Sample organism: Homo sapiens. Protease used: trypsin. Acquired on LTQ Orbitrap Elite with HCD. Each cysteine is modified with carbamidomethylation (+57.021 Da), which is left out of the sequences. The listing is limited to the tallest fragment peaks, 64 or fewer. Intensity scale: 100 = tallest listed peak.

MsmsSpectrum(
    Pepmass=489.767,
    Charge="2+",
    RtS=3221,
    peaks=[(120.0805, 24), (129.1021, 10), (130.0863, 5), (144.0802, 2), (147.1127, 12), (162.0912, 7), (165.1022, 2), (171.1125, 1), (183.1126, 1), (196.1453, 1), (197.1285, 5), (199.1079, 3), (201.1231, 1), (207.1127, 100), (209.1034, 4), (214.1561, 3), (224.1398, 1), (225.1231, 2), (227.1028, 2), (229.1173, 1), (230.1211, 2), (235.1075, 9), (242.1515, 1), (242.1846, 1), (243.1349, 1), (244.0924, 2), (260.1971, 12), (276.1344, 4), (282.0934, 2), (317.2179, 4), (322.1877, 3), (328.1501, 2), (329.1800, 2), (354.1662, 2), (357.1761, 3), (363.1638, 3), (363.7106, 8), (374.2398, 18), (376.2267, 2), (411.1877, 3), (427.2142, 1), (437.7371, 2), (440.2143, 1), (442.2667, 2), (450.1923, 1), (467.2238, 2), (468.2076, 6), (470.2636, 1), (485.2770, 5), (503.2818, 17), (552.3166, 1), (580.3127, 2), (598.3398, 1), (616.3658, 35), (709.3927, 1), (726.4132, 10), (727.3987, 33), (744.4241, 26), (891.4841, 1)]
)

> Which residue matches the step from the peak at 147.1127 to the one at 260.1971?
gap=113.0844; residue=leucine or isoleucine (L/I); residue mass=113.0841

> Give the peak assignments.
a2: 207.1127
y6: 616.3658
y7-17: 727.3987
y7: 744.4241
immonium F: 120.0805
y4: 374.2398
y5: 503.2818
y1: 147.1127
y2: 260.1971
y1-18: 129.1021
y7-18: 726.4132
b2: 235.1075
y7-18^2+: 363.7106
y1-17: 130.0863
y3: 317.2179
internal FQ: 276.1344
internal LEGG: 357.1761
b3: 363.1638
internal QL-28: 214.1561
internal LE-18: 225.1231
internal EGG: 244.0924
y8-17^2+: 437.7371
internal GL: 171.1125
internal LE: 243.1349
y2-18: 242.1846
internal QL: 242.1515
y8: 891.4841

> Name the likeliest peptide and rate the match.
SFQLEGGLK
Estimated probability: 0.99

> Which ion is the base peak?
At m/z 207.1127 the ion is a2, which denotes the first 2 residues (SF), charge 1+, minus CO.